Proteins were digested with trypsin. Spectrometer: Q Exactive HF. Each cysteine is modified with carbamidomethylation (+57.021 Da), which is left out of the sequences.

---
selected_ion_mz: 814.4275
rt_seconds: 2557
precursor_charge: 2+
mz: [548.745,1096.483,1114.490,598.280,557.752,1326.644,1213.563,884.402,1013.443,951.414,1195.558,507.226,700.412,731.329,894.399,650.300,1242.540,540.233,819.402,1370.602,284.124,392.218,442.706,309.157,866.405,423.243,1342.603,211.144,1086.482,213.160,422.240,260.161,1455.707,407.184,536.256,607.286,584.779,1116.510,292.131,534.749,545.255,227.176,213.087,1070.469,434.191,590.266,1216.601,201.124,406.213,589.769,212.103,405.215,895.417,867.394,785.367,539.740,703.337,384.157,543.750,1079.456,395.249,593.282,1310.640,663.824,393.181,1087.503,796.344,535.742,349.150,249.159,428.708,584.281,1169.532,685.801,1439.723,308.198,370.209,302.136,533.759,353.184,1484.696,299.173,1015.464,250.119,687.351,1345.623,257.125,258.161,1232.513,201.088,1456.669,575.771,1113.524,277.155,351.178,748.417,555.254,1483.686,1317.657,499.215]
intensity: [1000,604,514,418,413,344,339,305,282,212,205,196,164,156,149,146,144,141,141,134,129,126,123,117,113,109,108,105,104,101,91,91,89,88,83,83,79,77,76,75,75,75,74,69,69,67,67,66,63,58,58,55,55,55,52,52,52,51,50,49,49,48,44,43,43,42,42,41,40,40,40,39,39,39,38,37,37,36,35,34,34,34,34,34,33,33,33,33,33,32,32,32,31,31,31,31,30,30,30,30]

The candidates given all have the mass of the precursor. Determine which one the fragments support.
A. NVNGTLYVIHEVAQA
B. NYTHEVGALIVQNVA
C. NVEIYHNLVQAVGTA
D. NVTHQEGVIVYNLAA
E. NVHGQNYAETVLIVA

Option E: NVHGQNYAETVLIVA. In terms of matched b and y ions, the counts are 0 for A, 1 for B, 0 for C, 0 for D and 15 for E.

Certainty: 99%
Matched peaks: 201.088 (int. AE), 201.124 (int. TV), 213.160 (int. VL), 227.176 (int. LI), 284.124 (int. AET-H2O), 302.136 (int. AET), 349.150 (int. NYA), 351.178 (b3), 407.184 (b7^2+), 434.191 (b8-NH3^2+), 442.706 (b8^2+), 507.226 (b9^2+), 536.256 (b5), 548.745 (b10-H2O^2+), 557.752 (b10^2+), 598.280 (b11-H2O^2+), 607.286 (b11^2+), 650.300 (b6), 663.824 (b12^2+), 796.344 (b7-NH3), 884.402 (b8), 1013.443 (b9), 1096.483 (b10-H2O), 1114.490 (b10), 1195.558 (b11-H2O), 1213.563 (b11), 1326.644 (b12), 1439.723 (b13)